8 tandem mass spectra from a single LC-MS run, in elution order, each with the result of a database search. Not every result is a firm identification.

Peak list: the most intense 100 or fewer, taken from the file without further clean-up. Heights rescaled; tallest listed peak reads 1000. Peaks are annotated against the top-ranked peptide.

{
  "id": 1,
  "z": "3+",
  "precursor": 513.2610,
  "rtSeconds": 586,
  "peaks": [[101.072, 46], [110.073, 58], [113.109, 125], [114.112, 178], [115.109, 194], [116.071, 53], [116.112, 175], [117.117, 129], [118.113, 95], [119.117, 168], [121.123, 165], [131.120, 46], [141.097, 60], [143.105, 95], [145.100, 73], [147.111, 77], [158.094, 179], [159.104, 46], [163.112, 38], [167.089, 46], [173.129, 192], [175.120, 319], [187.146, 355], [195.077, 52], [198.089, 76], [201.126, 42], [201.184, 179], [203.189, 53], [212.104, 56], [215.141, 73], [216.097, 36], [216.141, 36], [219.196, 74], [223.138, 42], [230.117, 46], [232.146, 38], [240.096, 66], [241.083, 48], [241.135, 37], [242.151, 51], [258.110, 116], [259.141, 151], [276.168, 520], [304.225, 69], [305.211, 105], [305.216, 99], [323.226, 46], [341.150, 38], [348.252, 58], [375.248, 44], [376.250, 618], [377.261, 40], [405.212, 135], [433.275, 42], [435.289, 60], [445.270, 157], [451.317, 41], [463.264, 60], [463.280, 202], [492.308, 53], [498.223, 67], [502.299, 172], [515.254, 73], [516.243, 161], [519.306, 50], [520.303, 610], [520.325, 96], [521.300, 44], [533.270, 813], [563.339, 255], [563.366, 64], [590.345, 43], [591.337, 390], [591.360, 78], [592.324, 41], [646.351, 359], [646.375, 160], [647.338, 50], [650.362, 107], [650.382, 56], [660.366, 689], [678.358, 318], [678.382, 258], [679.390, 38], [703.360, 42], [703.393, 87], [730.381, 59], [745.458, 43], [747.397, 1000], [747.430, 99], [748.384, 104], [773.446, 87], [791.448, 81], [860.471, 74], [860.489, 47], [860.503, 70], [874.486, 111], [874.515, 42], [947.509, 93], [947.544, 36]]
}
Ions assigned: no ion series assigned
First choice: unknown

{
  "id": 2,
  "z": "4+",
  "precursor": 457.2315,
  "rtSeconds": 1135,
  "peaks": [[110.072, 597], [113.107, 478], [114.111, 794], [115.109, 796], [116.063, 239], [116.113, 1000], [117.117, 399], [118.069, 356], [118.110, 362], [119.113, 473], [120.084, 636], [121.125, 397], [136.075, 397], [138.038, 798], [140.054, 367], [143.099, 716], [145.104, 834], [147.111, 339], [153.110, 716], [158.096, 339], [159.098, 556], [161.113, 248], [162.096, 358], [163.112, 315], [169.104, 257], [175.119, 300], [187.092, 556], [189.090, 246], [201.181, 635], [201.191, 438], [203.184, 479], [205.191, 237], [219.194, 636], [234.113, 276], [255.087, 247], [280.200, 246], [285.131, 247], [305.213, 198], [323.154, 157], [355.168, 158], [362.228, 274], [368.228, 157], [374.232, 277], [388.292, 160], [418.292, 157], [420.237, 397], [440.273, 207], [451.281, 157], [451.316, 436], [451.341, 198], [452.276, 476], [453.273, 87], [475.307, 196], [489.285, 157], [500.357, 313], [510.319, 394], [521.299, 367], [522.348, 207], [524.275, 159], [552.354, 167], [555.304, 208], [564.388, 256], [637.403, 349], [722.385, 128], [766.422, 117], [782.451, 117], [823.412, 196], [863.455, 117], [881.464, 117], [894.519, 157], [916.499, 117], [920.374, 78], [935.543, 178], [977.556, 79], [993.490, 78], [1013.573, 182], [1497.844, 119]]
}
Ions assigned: no ion series assigned
First choice: no confident match

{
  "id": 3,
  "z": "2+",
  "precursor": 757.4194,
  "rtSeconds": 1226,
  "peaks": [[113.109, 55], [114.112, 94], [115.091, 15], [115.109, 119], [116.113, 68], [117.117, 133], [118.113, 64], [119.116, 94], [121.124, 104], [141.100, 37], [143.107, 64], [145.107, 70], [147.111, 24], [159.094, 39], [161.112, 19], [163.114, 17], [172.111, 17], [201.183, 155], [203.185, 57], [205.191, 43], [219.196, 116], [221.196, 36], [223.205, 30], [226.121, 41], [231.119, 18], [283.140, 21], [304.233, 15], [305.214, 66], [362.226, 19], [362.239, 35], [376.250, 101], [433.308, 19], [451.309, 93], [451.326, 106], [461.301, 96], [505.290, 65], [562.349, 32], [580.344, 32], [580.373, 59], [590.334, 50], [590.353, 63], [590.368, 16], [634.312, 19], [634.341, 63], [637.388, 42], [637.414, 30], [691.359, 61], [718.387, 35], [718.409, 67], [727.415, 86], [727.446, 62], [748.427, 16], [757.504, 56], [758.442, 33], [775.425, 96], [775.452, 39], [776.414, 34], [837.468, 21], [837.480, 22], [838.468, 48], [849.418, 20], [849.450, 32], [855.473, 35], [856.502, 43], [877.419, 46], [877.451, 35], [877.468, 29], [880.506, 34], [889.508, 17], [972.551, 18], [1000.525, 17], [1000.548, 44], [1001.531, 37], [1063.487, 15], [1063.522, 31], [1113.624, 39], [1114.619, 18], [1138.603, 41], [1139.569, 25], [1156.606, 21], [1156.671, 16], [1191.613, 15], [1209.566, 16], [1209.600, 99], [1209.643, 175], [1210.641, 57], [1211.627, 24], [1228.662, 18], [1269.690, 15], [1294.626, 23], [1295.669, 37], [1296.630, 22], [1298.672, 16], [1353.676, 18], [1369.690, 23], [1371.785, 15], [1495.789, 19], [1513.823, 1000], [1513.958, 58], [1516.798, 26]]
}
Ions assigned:
  117.117 tag reporter
  115.109 tag reporter
  451.326 y1
  376.250 b1
  119.116 tag reporter
  114.112 tag reporter
  116.113 tag reporter
  305.214 tag ion
  505.290 b2
  118.113 tag reporter
  634.341 b3
  691.359 b4
  113.109 tag reporter
  637.388 y2
  1138.603 y6
  159.094 W immonium
  877.451 b5
  880.506 y4
  849.450 a5
  1063.522 b6
  433.308 y1-H2O
  748.427 precursor-H2O++
First choice: (itraq8)-AEEGWWK(itraq8) (toss-up)

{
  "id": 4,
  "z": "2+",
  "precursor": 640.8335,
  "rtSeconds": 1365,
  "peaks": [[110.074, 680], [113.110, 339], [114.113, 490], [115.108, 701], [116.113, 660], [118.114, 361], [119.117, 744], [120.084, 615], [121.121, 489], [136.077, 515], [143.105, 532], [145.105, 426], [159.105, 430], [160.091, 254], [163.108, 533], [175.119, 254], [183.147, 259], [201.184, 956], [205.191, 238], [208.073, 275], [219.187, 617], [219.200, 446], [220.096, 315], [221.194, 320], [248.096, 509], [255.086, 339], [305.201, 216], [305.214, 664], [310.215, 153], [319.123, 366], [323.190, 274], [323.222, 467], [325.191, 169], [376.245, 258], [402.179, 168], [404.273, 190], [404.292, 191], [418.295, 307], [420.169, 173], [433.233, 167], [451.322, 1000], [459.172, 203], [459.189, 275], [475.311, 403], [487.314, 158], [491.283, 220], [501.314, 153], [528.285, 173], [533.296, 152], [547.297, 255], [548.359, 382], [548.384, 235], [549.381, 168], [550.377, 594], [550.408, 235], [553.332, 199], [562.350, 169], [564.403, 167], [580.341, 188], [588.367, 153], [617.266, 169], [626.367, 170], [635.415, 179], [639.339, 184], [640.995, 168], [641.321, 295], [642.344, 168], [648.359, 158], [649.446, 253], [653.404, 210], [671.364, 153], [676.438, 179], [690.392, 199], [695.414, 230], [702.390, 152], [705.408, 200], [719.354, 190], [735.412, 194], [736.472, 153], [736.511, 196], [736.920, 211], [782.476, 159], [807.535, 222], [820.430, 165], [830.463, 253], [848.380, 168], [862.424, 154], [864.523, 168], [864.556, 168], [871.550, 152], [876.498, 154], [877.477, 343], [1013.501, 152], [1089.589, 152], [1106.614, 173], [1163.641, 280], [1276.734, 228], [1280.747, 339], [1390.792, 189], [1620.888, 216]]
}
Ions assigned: no ion series assigned
First choice: unidentified

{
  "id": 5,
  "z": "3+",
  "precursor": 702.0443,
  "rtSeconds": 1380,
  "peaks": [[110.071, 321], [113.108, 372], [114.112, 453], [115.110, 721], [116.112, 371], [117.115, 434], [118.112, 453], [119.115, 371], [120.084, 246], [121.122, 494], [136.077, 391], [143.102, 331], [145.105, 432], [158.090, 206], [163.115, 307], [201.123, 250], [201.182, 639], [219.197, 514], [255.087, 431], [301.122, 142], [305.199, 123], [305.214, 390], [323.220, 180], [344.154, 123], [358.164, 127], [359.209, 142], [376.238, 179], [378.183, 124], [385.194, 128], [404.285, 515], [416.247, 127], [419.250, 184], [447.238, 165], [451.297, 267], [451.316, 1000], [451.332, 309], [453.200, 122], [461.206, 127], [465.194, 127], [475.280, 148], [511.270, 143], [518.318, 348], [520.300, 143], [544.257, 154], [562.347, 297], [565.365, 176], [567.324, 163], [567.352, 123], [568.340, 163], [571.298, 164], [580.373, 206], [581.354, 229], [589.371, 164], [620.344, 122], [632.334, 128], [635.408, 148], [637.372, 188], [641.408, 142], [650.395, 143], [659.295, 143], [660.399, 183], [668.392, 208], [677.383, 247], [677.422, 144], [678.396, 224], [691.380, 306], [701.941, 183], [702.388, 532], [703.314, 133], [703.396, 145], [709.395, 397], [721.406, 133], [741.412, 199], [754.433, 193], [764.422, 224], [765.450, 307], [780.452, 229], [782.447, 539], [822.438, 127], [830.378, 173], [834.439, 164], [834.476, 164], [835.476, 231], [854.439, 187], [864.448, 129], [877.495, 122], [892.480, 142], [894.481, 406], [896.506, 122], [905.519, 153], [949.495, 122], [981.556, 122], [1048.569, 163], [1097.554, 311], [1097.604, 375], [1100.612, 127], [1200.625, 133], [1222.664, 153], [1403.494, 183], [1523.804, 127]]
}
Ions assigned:
  451.316 y1
  115.110 tag reporter
  782.447 b4
  404.285 b1
  121.122 tag reporter
  114.112 tag reporter
  118.112 tag reporter
  117.115 tag reporter
  894.481 y5
  709.395 y3
  136.077 Y immonium
  305.214 tag ion
  1097.604 b7
  113.108 tag reporter
  116.112 tag reporter
  119.115 tag reporter
  691.380 y3-H2O
  562.347 y2-H2O
  780.452 y4
  764.422 b4-H2O
  668.392 b3
  580.373 y2
  650.395 b3-H2O
  567.352 b2
  877.495 b5-H2O
First choice: (itraq8)-VYTNLSDLNAEEK(itraq8) (very likely)
Calculated monoisotopic mass: 2103.1309 Da
Share of listed intensity explained: 39%
Bond coverage: 10 of 12

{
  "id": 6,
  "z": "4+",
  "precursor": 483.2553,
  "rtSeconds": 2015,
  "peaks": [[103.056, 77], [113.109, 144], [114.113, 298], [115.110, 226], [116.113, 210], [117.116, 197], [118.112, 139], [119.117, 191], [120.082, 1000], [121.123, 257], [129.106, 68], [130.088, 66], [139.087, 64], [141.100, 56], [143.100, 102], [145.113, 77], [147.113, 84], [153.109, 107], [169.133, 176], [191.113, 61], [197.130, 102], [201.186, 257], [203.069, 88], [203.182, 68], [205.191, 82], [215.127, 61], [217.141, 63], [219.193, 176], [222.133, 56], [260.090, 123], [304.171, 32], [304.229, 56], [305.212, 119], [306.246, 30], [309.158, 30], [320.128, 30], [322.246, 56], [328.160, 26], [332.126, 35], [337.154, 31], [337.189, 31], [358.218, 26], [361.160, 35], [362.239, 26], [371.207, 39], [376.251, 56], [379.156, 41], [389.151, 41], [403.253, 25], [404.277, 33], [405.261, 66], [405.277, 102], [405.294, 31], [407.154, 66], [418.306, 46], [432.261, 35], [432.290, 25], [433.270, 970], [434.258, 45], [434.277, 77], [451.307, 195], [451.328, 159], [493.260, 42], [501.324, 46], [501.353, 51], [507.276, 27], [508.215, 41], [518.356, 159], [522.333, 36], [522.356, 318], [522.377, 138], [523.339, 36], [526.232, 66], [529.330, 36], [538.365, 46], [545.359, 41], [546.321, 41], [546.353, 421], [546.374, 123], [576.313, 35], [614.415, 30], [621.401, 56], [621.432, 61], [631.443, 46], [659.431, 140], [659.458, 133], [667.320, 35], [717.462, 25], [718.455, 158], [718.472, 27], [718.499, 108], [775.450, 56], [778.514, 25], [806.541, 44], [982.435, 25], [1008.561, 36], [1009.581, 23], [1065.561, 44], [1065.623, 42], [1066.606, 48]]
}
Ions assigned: no ion series assigned
First choice: no reliable match

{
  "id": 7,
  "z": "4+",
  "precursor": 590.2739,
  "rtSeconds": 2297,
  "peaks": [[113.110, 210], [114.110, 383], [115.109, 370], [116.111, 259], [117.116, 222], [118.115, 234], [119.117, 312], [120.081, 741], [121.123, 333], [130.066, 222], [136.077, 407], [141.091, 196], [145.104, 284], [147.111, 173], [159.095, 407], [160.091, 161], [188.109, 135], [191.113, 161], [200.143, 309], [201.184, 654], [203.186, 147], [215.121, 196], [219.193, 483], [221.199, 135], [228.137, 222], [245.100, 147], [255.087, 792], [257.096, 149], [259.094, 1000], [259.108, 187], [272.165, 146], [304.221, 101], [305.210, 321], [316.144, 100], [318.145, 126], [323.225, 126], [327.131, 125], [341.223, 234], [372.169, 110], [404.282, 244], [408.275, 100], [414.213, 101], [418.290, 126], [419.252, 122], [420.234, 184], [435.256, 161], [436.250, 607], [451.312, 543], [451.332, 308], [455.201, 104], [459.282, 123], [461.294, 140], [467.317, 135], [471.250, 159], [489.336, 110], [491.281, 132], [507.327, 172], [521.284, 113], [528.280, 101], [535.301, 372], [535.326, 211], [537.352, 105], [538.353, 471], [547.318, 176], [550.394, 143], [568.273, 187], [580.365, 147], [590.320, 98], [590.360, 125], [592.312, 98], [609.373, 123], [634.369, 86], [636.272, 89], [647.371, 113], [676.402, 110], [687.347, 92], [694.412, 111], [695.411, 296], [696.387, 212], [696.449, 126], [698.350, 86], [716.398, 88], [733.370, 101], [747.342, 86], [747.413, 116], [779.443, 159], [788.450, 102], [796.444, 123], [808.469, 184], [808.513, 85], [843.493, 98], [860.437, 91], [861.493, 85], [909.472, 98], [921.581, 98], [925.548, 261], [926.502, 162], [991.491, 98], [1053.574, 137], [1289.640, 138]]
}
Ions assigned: no ion series assigned
First choice: not identified

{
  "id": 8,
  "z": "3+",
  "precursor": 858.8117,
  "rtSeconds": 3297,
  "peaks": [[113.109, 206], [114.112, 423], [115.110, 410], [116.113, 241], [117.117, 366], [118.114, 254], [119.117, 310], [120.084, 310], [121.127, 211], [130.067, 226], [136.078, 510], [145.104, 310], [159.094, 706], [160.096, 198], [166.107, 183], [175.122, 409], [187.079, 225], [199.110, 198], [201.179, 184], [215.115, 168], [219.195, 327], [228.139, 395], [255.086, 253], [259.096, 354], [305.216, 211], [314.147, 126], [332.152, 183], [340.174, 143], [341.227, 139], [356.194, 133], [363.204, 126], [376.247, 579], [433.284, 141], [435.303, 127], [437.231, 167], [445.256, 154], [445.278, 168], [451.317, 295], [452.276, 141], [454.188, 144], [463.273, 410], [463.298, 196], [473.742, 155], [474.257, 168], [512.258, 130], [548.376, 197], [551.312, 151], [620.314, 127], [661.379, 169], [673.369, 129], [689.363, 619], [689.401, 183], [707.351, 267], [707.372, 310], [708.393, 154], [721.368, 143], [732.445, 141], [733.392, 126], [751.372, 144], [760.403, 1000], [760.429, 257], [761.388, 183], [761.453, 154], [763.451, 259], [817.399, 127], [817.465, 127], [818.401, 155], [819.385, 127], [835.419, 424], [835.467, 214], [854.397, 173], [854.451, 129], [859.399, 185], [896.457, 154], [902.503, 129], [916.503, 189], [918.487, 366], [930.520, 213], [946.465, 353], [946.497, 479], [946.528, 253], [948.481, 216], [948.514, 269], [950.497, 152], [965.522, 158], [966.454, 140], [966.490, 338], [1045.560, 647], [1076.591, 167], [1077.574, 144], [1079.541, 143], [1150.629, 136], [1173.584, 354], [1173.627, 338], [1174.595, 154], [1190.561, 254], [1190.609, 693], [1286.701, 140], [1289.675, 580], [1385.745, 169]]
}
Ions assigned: no ion series assigned
First choice: unassigned

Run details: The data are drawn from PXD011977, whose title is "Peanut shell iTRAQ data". The biological source of the sample is Arachis hypogaea. The proteins were cleaved with trypsin. Acquisition instrument: TripleTOF 5600.